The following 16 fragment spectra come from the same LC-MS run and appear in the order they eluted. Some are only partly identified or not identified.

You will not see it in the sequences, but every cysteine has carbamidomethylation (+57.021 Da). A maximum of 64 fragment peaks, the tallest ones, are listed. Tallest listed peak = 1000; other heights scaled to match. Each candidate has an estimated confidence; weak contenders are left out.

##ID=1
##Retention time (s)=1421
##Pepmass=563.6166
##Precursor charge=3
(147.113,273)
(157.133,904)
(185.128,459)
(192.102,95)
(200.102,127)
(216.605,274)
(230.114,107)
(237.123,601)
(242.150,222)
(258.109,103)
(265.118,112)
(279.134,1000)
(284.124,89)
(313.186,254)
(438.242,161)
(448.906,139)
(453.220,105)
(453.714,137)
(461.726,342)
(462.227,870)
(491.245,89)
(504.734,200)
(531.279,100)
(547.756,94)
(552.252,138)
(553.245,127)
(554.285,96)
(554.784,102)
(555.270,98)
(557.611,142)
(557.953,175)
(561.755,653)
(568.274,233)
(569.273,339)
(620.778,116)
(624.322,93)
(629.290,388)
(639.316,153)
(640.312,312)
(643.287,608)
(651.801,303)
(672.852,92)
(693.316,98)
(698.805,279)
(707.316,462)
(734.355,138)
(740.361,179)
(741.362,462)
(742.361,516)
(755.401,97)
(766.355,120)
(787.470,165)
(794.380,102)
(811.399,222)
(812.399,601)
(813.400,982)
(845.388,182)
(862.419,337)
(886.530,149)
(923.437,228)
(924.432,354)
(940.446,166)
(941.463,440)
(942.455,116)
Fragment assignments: [(147.113, "y1"), (438.242, "y4"), (531.279, "y11^2"), (624.322, "y13^2"), (672.852, "y14^2"), (448.906, "y14^3"), (258.109, "b2"), (555.270, "b11^2"), (230.114, "a2"), (557.611, "precursor-H2O^3")]
Plausible peptides:
1. QESPSVSVTGHAAPGHK (prob. 90%)
Backbone bonds with an ion: 7 of 16; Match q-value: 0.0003
Probably mixed in: ALQATAGNSYK/2 at m/z 562.29, with b2 185.128, b3 313.186, y5 568.274, y7 740.361, y8 811.399

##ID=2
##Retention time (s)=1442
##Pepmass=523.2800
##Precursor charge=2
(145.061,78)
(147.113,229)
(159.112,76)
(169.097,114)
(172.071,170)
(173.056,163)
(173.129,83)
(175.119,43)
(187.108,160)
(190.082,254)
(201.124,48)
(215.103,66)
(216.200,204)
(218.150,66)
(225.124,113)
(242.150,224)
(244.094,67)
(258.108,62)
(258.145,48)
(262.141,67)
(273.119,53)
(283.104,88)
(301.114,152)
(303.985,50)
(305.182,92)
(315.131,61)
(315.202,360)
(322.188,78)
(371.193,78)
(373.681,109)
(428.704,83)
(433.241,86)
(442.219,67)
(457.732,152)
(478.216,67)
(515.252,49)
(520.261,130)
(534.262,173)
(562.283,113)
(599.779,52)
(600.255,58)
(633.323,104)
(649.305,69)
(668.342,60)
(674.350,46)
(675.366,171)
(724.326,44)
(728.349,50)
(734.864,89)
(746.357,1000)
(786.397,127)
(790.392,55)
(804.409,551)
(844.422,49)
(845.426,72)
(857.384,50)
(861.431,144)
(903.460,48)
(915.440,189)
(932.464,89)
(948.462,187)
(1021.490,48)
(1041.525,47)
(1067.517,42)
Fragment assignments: [(147.113, "y1"), (218.150, "y2"), (305.182, "y3"), (433.241, "y4"), (562.283, "y5"), (675.366, "y6"), (804.409, "y7"), (932.464, "y8"), (242.150, "b2"), (371.193, "b3"), (201.124, "y2-NH3"), (786.397, "y7-H2O"), (915.440, "y8-NH3"), (457.732, "y8-H2O^2"), (225.124, "b2-NH3")]
Plausible peptides:
1. IQELEQSAK (prob. 99%)
Backbone bonds with an ion: 8 of 8; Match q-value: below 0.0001

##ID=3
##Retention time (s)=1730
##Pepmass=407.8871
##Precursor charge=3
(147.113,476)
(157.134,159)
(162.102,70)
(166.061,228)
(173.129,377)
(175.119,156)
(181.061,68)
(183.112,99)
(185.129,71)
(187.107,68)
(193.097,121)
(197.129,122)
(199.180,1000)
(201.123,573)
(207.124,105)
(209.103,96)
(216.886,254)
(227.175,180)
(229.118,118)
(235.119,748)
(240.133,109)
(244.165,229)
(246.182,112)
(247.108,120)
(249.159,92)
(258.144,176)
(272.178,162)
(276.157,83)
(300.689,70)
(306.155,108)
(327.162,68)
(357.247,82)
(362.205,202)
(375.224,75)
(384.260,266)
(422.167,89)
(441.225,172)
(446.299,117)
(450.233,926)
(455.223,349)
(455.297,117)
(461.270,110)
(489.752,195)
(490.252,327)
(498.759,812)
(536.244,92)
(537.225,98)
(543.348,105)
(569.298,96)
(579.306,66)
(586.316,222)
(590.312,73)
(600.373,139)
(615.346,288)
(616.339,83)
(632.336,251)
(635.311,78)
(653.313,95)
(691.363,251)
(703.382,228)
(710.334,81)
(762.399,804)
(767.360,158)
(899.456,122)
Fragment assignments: [(147.113, "y1"), (276.157, "y2"), (375.224, "y3"), (490.252, "y4"), (653.313, "y5"), (327.162, "y5^2"), (710.334, "y6"), (767.360, "y7"), (455.223, "y9^2"), (384.260, "b4"), (455.297, "b5"), (258.144, "y2-H2O"), (635.311, "y5-H2O"), (183.112, "b2-NH3")]
Plausible peptides:
1. KALAAGGYDVEK (prob. 99%)
Backbone bonds with an ion: 9 of 11; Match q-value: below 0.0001

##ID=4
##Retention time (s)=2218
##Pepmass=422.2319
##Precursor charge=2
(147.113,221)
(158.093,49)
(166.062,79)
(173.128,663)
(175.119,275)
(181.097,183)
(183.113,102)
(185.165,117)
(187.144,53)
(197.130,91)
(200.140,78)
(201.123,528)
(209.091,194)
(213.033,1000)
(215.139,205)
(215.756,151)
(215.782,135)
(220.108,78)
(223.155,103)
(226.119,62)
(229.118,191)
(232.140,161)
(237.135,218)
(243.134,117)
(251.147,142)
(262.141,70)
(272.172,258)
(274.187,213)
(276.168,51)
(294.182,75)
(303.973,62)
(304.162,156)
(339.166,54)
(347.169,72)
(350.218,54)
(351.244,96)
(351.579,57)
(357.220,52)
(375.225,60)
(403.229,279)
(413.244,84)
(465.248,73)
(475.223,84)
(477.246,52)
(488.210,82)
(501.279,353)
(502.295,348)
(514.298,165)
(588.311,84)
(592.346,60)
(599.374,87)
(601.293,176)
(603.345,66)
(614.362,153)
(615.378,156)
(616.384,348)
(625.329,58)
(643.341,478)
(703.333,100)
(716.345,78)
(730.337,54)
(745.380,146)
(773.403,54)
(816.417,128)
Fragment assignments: [(175.119, "y1"), (272.172, "y2"), (514.298, "y4"), (643.341, "y5"), (201.123, "b2"), (158.093, "y1-NH3"), (625.329, "y5-H2O"), (183.113, "b2-H2O"), (173.128, "a2")]
Plausible peptides:
1. SLEIEPR (prob. 85%)
2. SLELEPR (prob. 5%)
Backbone bonds with an ion: 4 of 6; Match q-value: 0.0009

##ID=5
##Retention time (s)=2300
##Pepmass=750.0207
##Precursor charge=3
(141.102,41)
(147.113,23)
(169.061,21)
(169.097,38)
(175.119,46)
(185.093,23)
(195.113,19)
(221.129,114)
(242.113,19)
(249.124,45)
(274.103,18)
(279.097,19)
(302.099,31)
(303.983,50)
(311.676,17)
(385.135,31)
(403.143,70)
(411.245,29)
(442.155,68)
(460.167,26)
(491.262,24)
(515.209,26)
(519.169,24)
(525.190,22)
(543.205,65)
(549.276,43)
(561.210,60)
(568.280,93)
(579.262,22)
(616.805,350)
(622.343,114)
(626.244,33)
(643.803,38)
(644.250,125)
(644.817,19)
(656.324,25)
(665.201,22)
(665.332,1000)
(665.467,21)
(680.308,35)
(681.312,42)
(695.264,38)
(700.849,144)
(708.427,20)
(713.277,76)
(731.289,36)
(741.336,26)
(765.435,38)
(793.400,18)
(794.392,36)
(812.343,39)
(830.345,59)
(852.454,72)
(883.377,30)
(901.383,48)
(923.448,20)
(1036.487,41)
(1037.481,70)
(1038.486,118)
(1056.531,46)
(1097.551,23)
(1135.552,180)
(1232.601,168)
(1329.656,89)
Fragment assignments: [(175.119, "y1"), (622.343, "y6"), (311.676, "y6^2"), (1038.486, "y10"), (1135.552, "y11"), (568.280, "y11^2"), (1232.601, "y12"), (616.805, "y12^2"), (1329.656, "y13"), (665.332, "y13^2"), (700.849, "y14^2"), (302.099, "b3"), (403.143, "b4"), (460.167, "b5"), (561.210, "b6"), (1037.481, "b22^2"), (656.324, "y13-H2O^2"), (169.061, "b2-H2O"), (385.135, "b4-H2O"), (442.155, "b5-H2O"), (543.205, "b6-H2O"), (644.250, "b7-H2O"), (731.289, "b8-H2O"), (830.345, "b9-H2O"), (901.383, "b10-H2O"), (274.103, "a3"), (141.102, "int. AP-CO"), (169.097, "int. AP"), (195.113, "int. PP")]
Plausible peptides:
1. [Acetyl]-SGDTGTTSVAPPPGETEPGHGVR (prob. 99%)
Backbone bonds with an ion: 11 of 22; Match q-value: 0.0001

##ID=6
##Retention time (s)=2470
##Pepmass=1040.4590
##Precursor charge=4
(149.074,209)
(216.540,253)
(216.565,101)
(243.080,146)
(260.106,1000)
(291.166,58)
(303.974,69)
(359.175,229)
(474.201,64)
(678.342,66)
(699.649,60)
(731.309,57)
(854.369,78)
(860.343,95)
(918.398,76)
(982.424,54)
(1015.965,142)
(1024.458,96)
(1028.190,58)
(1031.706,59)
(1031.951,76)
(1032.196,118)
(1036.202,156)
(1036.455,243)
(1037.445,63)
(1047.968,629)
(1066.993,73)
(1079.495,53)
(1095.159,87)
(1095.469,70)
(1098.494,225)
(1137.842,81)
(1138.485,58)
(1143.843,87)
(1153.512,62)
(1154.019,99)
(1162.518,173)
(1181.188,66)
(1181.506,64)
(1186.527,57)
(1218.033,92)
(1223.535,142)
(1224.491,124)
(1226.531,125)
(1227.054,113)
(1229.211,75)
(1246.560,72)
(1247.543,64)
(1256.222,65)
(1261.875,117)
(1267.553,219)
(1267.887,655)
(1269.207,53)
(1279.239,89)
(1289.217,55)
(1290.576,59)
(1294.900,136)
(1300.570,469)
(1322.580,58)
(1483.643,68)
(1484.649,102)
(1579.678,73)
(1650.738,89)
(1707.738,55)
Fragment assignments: [(291.166, "y3"), (678.342, "y7"), (1047.968, "y19^2"), (1098.494, "y20^2"), (1162.518, "y21^2"), (1290.576, "y23^2"), (1483.643, "y26^2"), (1186.527, "y31^3"), (1229.211, "y32^3"), (1267.553, "y33^3"), (1300.570, "y34^3"), (260.106, "b2"), (359.175, "b3"), (474.201, "b4"), (731.309, "b6"), (860.343, "b7"), (1322.580, "b11"), (1579.678, "b13"), (1707.738, "b14"), (854.369, "b14^2"), (918.398, "b15^2"), (982.424, "b16^2"), (1181.506, "b20^2"), (1015.965, "y19-CH4SO^2"), (1153.512, "y21-H2O^2"), (1154.019, "y21-NH3^2"), (1218.033, "y22-NH3^2"), (243.080, "b2-NH3"), (1024.458, "precursor-CH4SO^4"), (1036.202, "precursor-NH3^4"), (1036.455, "precursor-NH3^4+i"), (1267.887, "y33^3+i")]
Plausible peptides:
1. MQVDQEEPHVEEQQQQTPAENRVESEEM[Oxidation]ETSQAGSK (prob. 90%)
Backbone bonds with an ion: 16 of 35; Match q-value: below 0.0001

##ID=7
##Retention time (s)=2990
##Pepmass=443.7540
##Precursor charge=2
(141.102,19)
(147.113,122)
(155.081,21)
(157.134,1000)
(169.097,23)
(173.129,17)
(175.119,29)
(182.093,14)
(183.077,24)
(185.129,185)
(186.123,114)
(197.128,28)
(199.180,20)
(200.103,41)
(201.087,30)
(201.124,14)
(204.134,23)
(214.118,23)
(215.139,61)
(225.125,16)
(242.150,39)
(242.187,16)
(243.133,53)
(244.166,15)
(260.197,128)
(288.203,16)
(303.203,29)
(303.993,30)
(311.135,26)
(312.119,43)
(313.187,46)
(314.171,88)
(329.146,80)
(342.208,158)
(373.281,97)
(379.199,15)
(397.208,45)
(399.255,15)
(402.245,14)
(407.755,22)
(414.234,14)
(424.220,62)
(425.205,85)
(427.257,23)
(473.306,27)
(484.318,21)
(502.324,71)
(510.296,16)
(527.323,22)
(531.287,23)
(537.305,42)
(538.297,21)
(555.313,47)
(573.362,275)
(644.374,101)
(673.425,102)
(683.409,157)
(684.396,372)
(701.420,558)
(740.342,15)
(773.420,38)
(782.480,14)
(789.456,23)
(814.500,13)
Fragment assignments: [(175.119, "y1"), (288.203, "y2"), (402.245, "y3"), (531.287, "y4"), (644.374, "y5"), (773.420, "y6"), (243.133, "b2"), (225.125, "b2-H2O"), (215.139, "a2")]
Plausible peptides:
1. LEIENLR (prob. 90%)
Backbone bonds with an ion: 6 of 6; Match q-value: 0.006
Probably mixed in: NVSIGIVGK/2 at m/z 443.77, with y1 147.113, y2 204.134, b2 214.118, y3 303.203, b4 414.234, y5 473.306, y7 673.425, b7 683.409

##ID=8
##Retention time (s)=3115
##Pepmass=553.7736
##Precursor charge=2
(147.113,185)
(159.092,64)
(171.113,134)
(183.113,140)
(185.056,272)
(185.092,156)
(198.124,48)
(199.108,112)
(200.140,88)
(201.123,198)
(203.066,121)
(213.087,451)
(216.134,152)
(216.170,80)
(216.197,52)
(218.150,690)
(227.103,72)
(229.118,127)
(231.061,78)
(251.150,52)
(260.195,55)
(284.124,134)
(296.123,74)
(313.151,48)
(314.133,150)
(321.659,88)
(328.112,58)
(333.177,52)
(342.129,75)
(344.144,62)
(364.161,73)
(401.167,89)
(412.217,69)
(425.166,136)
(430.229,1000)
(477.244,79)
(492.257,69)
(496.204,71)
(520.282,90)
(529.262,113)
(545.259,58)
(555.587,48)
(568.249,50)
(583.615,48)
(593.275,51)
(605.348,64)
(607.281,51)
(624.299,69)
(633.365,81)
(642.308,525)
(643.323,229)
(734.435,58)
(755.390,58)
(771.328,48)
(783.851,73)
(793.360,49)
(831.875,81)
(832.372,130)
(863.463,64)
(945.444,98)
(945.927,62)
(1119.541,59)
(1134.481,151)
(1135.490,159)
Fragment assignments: [(147.113, "y1"), (260.195, "y2"), (520.282, "y4"), (633.365, "y5"), (863.463, "y7"), (545.259, "precursor-NH3^2")]
Plausible peptides:
1. ENETLMELK (prob. 90%)
Backbone bonds with an ion: 5 of 8; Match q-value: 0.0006

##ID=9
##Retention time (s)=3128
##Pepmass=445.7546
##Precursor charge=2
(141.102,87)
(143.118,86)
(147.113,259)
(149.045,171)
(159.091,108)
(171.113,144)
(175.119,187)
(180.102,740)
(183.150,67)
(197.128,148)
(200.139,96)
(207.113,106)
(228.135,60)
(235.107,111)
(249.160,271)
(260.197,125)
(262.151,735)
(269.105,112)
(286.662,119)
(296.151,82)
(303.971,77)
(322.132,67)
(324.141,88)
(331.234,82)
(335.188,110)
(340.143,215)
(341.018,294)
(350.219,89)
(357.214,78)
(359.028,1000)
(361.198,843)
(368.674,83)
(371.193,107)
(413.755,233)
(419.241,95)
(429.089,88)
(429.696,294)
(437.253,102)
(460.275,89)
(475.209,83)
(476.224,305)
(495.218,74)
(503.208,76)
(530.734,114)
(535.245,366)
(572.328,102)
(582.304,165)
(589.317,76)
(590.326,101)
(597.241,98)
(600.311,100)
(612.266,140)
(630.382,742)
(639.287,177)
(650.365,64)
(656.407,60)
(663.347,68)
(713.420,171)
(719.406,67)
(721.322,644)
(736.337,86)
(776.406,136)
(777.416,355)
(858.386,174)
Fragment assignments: [(147.113, "y1"), (260.197, "y2"), (331.234, "y3"), (460.275, "y4"), (630.382, "y6"), (777.416, "y7"), (713.420, "y7-CH4SO"), (197.128, "b2-CH4SO"), (413.755, "precursor-CH4SO^2")]
Plausible peptides:
1. LM[Oxidation]GLEALK (prob. 90%)
Backbone bonds with an ion: 6 of 7; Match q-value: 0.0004
Probably mixed in: LVHSYPYDWR/3 at m/z 445.89, with y1 175.119, b3 350.219, y2 361.198, b4 437.253, y3 476.224, b5 600.311, y4 639.287, y5 736.337

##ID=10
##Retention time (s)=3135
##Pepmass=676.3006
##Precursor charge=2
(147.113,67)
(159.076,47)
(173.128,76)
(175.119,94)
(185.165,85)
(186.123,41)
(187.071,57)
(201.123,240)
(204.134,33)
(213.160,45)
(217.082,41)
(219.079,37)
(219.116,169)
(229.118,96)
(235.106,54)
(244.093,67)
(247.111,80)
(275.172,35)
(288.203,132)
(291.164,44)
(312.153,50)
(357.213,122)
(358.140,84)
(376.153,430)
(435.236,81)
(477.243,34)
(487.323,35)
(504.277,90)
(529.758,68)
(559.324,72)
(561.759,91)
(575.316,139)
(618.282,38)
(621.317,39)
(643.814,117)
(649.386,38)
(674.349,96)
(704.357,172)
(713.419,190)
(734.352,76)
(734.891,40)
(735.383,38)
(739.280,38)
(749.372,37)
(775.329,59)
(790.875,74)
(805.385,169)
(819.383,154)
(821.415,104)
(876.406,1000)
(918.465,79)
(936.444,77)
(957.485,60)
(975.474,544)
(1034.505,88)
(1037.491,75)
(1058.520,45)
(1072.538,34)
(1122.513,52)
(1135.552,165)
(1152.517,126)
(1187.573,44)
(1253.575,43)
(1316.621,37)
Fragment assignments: [(147.113, "y1"), (204.134, "y2"), (291.164, "y3"), (477.243, "y4"), (734.352, "y6"), (805.385, "y7"), (918.465, "y8"), (187.071, "b2"), (186.123, "y2-H2O"), (159.076, "a2")]
Plausible peptides:
1. DASCLAEQWSGK (prob. 90%)
Backbone bonds with an ion: 8 of 11; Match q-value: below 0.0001
Probably mixed in: DLM[Oxidation]VGDEASELR/2 at m/z 675.82, with y1 175.119, b2 229.118, y2 288.203, b3 376.153, y4 504.277, y5 575.316, y6 704.357, y7 819.383, y8 876.406, y9 975.474, y10 1122.513

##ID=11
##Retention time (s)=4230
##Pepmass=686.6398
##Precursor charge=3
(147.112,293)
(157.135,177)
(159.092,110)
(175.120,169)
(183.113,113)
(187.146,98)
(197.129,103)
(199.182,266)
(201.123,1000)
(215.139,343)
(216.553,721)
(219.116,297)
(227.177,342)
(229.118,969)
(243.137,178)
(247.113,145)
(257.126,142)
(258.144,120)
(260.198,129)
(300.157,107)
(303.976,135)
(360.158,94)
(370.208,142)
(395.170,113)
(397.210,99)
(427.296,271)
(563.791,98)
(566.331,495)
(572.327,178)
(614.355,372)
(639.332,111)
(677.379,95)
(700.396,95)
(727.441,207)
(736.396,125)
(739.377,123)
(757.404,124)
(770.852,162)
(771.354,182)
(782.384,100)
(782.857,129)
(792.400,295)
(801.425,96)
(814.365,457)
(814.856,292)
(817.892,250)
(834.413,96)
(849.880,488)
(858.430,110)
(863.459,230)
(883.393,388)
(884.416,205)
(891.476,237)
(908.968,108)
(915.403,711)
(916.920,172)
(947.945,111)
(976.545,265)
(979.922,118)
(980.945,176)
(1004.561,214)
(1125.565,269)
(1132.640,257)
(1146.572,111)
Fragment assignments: [(147.112, "y1"), (770.852, "y13^2"), (814.365, "y14^2"), (849.880, "y15^2"), (915.403, "y16^2"), (979.922, "y17^2"), (229.118, "b2"), (360.158, "b3"), (201.123, "a2"), (771.354, "y13^2+i")]
Plausible peptides:
1. VEMASGEERAEALEM[Oxidation]MMK (prob. 35%)
2. VEMASGEERAEALEMM[Oxidation]MK (prob. 30%)
3. VEMASGEERAEALEMMM[Oxidation]K (prob. 20%)

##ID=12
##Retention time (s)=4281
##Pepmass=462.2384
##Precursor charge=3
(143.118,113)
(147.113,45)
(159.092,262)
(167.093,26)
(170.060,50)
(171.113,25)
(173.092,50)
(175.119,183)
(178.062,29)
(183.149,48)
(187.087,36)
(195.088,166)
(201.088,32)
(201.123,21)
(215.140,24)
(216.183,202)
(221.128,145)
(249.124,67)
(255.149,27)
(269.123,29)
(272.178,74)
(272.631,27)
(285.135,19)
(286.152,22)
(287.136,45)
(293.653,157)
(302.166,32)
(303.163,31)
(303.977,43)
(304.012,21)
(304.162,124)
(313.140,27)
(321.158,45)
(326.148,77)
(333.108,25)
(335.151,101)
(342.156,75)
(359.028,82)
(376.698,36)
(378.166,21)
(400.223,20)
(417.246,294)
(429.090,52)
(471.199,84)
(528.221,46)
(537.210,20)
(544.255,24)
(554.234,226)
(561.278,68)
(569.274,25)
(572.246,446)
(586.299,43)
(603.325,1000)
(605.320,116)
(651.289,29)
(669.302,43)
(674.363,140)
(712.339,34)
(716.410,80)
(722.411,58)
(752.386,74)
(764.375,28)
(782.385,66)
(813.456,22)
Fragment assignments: [(175.119, "y1"), (304.162, "y2"), (417.246, "y3"), (603.325, "y4"), (302.166, "y4^2"), (716.410, "y5"), (813.456, "y6"), (195.088, "b2"), (342.156, "b3"), (471.199, "b4"), (572.246, "b5"), (669.302, "b6"), (335.151, "b6^2"), (782.385, "b7"), (286.152, "y2-H2O"), (287.136, "y2-NH3"), (400.223, "y3-NH3"), (586.299, "y4-NH3"), (293.653, "y4-NH3^2"), (554.234, "b5-H2O"), (651.289, "b6-H2O"), (326.148, "b6-H2O^2"), (764.375, "b7-H2O"), (167.093, "a2"), (544.255, "a5"), (285.135, "int. HF"), (378.166, "int. FET"), (159.092, "immonium W")]
Plausible peptides:
1. GHFETPIWIER (prob. 99%)
Backbone bonds with an ion: 9 of 10; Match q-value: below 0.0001

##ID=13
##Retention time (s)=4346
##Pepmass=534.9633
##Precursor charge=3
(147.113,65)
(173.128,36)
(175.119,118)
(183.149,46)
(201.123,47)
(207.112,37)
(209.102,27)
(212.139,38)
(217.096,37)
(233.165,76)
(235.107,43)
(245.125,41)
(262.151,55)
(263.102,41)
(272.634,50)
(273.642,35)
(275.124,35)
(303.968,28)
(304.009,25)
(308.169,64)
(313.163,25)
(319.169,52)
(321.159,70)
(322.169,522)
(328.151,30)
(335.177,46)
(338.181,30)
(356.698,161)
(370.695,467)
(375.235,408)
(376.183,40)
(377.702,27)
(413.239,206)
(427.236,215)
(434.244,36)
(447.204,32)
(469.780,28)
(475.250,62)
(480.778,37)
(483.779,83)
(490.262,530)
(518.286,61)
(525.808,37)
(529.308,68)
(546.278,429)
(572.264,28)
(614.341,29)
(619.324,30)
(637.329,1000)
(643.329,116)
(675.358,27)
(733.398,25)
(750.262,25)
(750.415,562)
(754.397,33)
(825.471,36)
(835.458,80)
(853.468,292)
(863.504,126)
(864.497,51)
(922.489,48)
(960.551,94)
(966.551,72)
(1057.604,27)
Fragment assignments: [(175.119, "y1"), (262.151, "y2"), (375.235, "y3"), (490.262, "y4"), (637.329, "y5"), (319.169, "y5^2"), (750.415, "y6"), (863.504, "y7"), (960.551, "y8"), (480.778, "y8^2"), (1057.604, "y9"), (529.308, "y9^2"), (201.123, "b2"), (338.181, "b3"), (546.278, "b5"), (273.642, "b5^2"), (643.329, "b6"), (322.169, "b6^2"), (370.695, "b7^2"), (853.468, "b8"), (427.236, "b8^2"), (966.551, "b9"), (483.779, "b9^2"), (245.125, "y2-NH3"), (619.324, "y5-H2O"), (313.163, "b6-H2O^2"), (835.458, "b8-H2O"), (173.128, "a2"), (518.286, "a5"), (825.471, "a8"), (209.102, "int. HA"), (235.107, "int. FD-CO"), (263.102, "int. FD"), (275.124, "int. HH")]
Plausible peptides:
1. VTHHAPPLLFDLSR (prob. 99%)
Backbone bonds with an ion: 11 of 13; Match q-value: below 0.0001

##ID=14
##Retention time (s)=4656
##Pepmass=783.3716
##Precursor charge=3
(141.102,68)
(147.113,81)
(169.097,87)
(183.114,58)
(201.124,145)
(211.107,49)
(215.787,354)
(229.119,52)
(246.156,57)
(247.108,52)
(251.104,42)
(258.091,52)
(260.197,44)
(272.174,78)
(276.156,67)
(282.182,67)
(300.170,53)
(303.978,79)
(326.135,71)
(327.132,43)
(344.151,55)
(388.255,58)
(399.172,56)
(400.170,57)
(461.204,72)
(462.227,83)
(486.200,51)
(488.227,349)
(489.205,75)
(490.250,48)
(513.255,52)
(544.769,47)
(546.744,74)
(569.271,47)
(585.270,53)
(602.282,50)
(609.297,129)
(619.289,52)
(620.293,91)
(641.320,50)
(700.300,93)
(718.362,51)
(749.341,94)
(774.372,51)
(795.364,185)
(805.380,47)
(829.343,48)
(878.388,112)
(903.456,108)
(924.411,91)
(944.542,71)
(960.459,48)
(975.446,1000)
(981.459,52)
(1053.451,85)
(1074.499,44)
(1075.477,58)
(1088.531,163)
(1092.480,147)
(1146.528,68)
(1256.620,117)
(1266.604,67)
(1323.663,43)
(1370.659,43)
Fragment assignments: [(147.113, "y1"), (276.156, "y2"), (490.250, "y4"), (619.289, "y5"), (718.362, "y6"), (878.388, "y7"), (975.446, "y8"), (488.227, "y8^2"), (1088.531, "y9"), (544.769, "y9^2"), (1256.620, "y11"), (1370.659, "y12"), (229.119, "b2"), (620.293, "b5"), (749.341, "b6"), (1092.480, "b9"), (211.107, "b2-H2O"), (326.135, "b3-H2O"), (602.282, "b5-H2O"), (201.124, "a2"), (141.102, "int. PA-CO"), (169.097, "int. PA"), (258.091, "int. PC"), (282.182, "int. PAL"), (486.200, "int. PCVE"), (585.270, "int. PCVEV"), (700.300, "int. PCVEVD")]
Plausible peptides:
1. EVDYLETQNPALPCVEVDEK (prob. 99%)
Backbone bonds with an ion: 13 of 19; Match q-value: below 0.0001

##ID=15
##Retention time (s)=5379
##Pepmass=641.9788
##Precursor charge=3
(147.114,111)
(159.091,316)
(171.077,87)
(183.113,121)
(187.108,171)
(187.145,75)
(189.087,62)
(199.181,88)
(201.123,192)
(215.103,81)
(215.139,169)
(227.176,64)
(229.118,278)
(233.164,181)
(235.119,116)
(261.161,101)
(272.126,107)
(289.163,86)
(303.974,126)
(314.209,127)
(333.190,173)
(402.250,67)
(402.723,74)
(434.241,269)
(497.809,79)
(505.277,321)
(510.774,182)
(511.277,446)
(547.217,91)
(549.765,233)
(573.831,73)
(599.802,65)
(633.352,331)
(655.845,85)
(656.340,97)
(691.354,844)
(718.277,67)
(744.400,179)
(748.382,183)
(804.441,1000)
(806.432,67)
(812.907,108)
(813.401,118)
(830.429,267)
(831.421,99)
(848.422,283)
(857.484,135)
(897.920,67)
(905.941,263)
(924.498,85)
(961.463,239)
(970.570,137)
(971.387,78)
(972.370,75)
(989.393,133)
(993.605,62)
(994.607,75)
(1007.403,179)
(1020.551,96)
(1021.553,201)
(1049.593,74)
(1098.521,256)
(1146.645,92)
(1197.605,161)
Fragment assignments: [(147.114, "y1"), (333.190, "y2"), (434.241, "y3"), (505.277, "y4"), (691.354, "y5"), (804.441, "y6"), (402.723, "y6^2"), (189.087, "b2"), (1007.403, "b10"), (171.077, "b2-H2O"), (272.126, "b3-H2O"), (989.393, "b10-H2O"), (547.217, "int. PNGYD"), (159.091, "immonium W")]
Plausible peptides:
1. TSTPNGYDNGIIWATWK (prob. 99%)
Backbone bonds with an ion: 8 of 16; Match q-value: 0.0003
Probably mixed in: TLVLLDNLNLR/2 at m/z 642.39, with b2 215.139, b3 314.209, y6 744.400, y7 857.484, y8 970.570

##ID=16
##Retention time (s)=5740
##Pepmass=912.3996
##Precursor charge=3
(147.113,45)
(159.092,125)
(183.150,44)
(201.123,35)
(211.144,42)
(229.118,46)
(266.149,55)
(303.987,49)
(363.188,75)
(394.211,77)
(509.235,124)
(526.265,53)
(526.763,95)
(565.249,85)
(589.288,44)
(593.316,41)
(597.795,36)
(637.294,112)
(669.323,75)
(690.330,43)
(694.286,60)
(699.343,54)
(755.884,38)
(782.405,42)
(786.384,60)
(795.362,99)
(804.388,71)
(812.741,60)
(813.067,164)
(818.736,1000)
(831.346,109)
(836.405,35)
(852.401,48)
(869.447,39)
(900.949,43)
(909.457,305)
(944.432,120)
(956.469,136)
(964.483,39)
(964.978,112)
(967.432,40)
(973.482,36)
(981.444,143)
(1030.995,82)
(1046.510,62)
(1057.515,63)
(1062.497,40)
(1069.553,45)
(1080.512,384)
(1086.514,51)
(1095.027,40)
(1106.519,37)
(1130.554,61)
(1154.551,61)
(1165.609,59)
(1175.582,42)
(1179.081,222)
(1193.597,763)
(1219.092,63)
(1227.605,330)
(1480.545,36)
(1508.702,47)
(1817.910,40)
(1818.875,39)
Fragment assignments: [(147.113, "y1"), (669.323, "y6"), (782.405, "y7"), (956.469, "y9"), (1069.553, "y10"), (1480.545, "b13"), (526.763, "y10-NH3^2"), (159.092, "immonium W")]
Plausible peptides:
1. EGETPGNFM[Oxidation]EDEQWLSSISQYSGK (prob. 90%)
Backbone bonds with an ion: 6 of 23; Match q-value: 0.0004

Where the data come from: The sample was prepared from Bos taurus. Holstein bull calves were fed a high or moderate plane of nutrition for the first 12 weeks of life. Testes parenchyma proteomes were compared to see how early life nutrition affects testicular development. Recorded for this sample: material: testes parenchyma. Proteolysis was carried out with trypsin. Spectra from Q Exactive, fragmentation method HCD.